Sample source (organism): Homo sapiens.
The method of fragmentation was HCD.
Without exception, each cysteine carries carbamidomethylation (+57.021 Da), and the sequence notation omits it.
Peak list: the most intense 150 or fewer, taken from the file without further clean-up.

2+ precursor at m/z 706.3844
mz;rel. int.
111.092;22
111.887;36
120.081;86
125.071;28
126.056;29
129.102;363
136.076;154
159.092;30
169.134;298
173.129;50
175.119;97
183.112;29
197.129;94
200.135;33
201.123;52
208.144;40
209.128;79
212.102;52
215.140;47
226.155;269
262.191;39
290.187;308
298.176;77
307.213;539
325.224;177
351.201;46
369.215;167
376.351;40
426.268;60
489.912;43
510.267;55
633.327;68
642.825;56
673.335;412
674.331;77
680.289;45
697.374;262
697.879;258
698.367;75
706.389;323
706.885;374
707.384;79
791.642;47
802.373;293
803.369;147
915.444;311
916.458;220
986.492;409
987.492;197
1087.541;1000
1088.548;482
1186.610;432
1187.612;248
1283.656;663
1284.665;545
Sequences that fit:
* KPVTALEYTFSR: 99%
PTMs: none
Formula: C65H102N16O19
Bonds covered: 8 of 11
Source protein: Sodium/potassium-transporting ATPase subunit beta-3 (ATP1B3, P54709)
Protein positions: 86-97
Species: Homo sapiens
Measured neutral mass: 1410.754 Da
Identified fragments: 120.081 -> imm. F, 136.076 -> imm. Y, 169.134 -> internal PV-CO, 173.129 -> internal VT-CO, 175.119 -> y1, 183.112 -> internal VT-H2O, 197.129 -> internal PV, 201.123 -> internal VT, 208.144 -> b2-H2O, 209.128 -> b2-NH3, 226.155 -> b2, 298.176 -> internal PVT, 307.213 -> b3-H2O, 325.224 -> b3, 369.215 -> internal PVTA, 426.268 -> b4, 510.267 -> y4, 633.327 -> y11-H2O++, 673.335 -> y5, 697.374 -> parent-H2O++, 697.879 -> parent-H2O++ iso1, 802.373 -> y6, 803.369 -> y6 iso1, 986.492 -> y8, 987.492 -> y8 iso1, 1087.541 -> y9, 1088.548 -> y9 iso1, 1186.610 -> y10, 1187.612 -> y10 iso1, 1283.656 -> y11, 1284.665 -> y11 iso1